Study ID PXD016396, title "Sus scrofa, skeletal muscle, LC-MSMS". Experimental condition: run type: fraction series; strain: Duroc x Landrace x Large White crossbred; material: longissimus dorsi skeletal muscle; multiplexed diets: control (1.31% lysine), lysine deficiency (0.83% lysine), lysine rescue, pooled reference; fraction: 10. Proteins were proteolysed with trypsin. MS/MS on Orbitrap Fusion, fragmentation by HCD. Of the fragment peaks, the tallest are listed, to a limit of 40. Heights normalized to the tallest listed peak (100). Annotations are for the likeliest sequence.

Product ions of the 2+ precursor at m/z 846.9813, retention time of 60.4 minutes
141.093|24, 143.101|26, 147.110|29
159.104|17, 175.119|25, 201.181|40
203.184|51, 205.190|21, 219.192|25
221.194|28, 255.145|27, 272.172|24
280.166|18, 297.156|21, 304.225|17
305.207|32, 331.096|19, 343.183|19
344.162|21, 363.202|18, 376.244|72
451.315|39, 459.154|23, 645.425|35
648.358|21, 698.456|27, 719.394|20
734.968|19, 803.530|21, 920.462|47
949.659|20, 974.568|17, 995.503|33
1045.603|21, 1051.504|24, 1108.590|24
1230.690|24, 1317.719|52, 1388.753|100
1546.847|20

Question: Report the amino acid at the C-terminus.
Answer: R, that is, arginine.

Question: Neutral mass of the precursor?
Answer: 1691.948 Da, where the mass equals 2 times (m/z − 1.00728).

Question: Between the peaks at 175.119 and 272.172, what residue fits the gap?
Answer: The match is proline (P): gap 97.053, residue mass 97.053.

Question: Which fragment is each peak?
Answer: 175.119 y1 | 255.145 y2-NH3 | 272.172 y2 | 376.244 b1 | 648.358 b4 | 698.456 y6 | 719.394 b5 | 974.568 y8 | 995.503 b7 | 1045.603 y9 | 1108.590 b8 | 1230.690 y11 | 1317.719 y12

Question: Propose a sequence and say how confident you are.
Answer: (+304.21)-ASGQAFELILSPR
Chance of being right: 99%